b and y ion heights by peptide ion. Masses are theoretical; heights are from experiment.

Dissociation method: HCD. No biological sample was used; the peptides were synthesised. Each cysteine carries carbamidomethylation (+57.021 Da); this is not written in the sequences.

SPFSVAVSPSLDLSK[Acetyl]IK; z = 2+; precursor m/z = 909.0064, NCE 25
147.113   0.020 y(1);
185.092   0.030 b(2);
260.197   0.010 y(2);
332.160   0.090 b(3);
419.193   0.120 b(4);
430.302   0.020 y(3);
517.334   0.040 y(4);
518.261   0.150 b(5);
589.298   0.350 b(6);
630.419   0.040 y(5);
688.366   0.330 b(7);
745.445   0.030 y(6);
775.398   0.190 b(8);
816.964   0.020 y(15)^2+;
865.490   0.030 y(16)^2+;
945.562   0.030 y(8);
1042.614   0.730 y(9);
1129.646   1.000 y(10);
1228.715   0.430 y(11);
1299.752   0.600 y(12);
1398.820   0.090 y(13);
1485.852   0.080 y(14);
1632.921   0.020 y(15)

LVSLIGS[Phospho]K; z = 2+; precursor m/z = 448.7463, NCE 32
147.113   0.200 y(1);
213.160   0.840 b(2);
300.192   0.210 b(3);
314.111   0.070 y(2);
371.133   0.120 y(3);
413.276   0.030 b(4);
484.217   0.190 y(4);
597.301   0.080 y(5);
684.333   1.000 y(6);
783.401   0.190 y(7)

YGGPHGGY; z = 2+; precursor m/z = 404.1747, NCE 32
182.081   0.140 y(1);
221.092   0.160 b(2);
239.103   0.030 y(2);
278.114   0.020 b(3);
294.132   0.020 y(6)^2+;
296.124   0.010 y(3);
322.643   0.010 y(7)^2+;
433.183   0.230 y(4);
512.225   0.070 b(5);
530.236   0.160 y(5);
569.247   0.030 b(6);
587.257   0.200 y(6);
626.268   0.110 b(7);
644.279   1.000 y(7)

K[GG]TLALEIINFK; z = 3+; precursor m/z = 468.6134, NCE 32
147.113   0.140 y(1);
261.158   0.060 y(4)^2+;
264.661   0.010 b(4)^2+;
294.181   0.450 y(2);
317.700   0.050 y(5)^2+;
344.193   0.110 b(2);
408.224   0.750 y(3);
442.266   0.010 b(7)^2+;
457.277   0.310 b(3);
521.308   1.000 y(4);
528.314   0.910 b(4);
634.392   0.800 y(5);
641.398   0.450 b(5);
763.435   0.550 y(6);
770.441   0.340 b(6);
876.519   0.120 y(7);
883.525   0.040 b(7);
947.556   0.050 y(8)

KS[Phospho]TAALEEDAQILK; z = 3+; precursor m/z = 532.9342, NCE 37
147.113   1.000 y(1);
260.197   0.649 y(2);
373.281   0.364 y(3);
539.223   0.844 b(5);
572.377   0.532 y(5);
652.307   0.636 b(6);
687.404   0.701 y(6);
781.349   0.195 b(7);
816.446   0.597 y(7);
945.489   0.169 y(8);
1224.514   0.156 b(11)

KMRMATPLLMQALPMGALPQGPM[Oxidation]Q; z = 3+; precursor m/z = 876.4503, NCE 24
147.076   0.316 y(1);
391.165   0.158 y(3);
448.186   0.263 y(4);
521.799   0.211 b(9)^2+;
587.319   0.105 b(10)^2+;
651.348   0.211 b(11)^2+;
673.297   0.579 y(6);
686.867   0.526 b(12)^2+;
743.409   1.000 b(13)^2+;
786.381   0.158 y(7);
857.419   0.105 y(8);
921.485   0.263 b(17)^2+;
978.027   0.737 b(18)^2+;
1090.582   0.474 b(20)^2+;
1119.093   0.263 b(21)^2+;
1142.533   0.368 y(11);
1241.137   0.105 b(23)^2+;
1485.810   0.158 b(13)

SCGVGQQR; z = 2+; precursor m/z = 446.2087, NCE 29
175.119   0.080 y(1);
248.070   0.220 b(2);
303.178   0.040 y(2);
305.091   0.150 b(3);
402.693   0.060 y(7)^2+;
404.160   0.020 b(4);
431.236   0.030 y(3);
488.258   0.550 y(4);
587.326   0.130 y(5);
644.347   1.000 y(6);
804.378   0.010 y(7)

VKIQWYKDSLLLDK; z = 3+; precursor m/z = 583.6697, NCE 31
147.113   0.320 y(1);
228.171   0.220 b(2);
262.140   0.240 y(2);
341.255   0.050 b(3);
375.224   0.110 y(3);
466.277   0.060 y(8)^2+;
469.313   0.030 b(4);
488.308   0.100 y(4);
531.293   0.040 b(8)^2+;
547.808   0.030 y(9)^2+;
574.809   0.100 b(9)^2+;
601.392   0.020 y(5);
631.351   0.040 b(10)^2+;
640.848   0.190 y(10)^2+;
655.393   0.060 b(5);
687.893   0.040 b(11)^2+;
688.424   0.110 y(6);
704.877   0.200 y(11)^2+;
761.419   1.000 y(12)^2+;
801.948   0.050 b(13)^2+;
803.451   0.230 y(7);
818.456   0.070 b(6);
825.467   0.340 y(13)^2+;
931.546   0.110 y(8);
946.551   0.020 b(7);
1094.609   0.090 y(9);
1280.688   0.110 y(10)

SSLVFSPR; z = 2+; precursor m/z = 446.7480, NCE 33
175.071   0.120 b(2);
175.119   0.120 y(1);
272.172   0.080 y(2);
288.155   0.120 b(3);
359.204   0.170 y(3);
387.224   0.020 b(4);
506.272   1.000 y(4);
605.341   0.640 y(5);
718.425   0.200 y(6);
805.457   0.010 y(7)

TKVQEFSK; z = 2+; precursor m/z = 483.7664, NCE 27
147.113   0.260 y(1);
230.150   0.310 b(2);
234.145   0.140 y(2);
329.218   0.120 b(3);
381.213   0.100 y(3);
433.243   0.240 y(7)^2+;
457.277   0.020 b(4);
510.256   0.080 y(4);
638.314   0.250 y(5);
733.388   0.060 b(6);
737.383   1.000 y(6);
820.420   0.080 b(7)

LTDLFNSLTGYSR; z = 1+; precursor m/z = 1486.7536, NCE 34
175.119   0.220 y(1);
215.139   0.030 b(2);
262.151   0.050 y(2);
330.166   0.220 b(3);
425.214   0.040 y(3);
443.250   0.100 b(4);
482.236   0.130 y(4);
583.283   0.070 y(5);
590.318   0.060 b(5);
696.367   0.060 y(6);
704.361   0.030 b(6);
783.400   0.110 y(7);
791.393   0.060 b(7);
897.442   0.050 y(8);
904.477   0.030 b(8);
1005.525   0.030 b(9);
1044.511   0.070 y(9);
1062.547   0.020 b(10);
1157.595   1.000 y(10);
1272.622   0.070 y(11)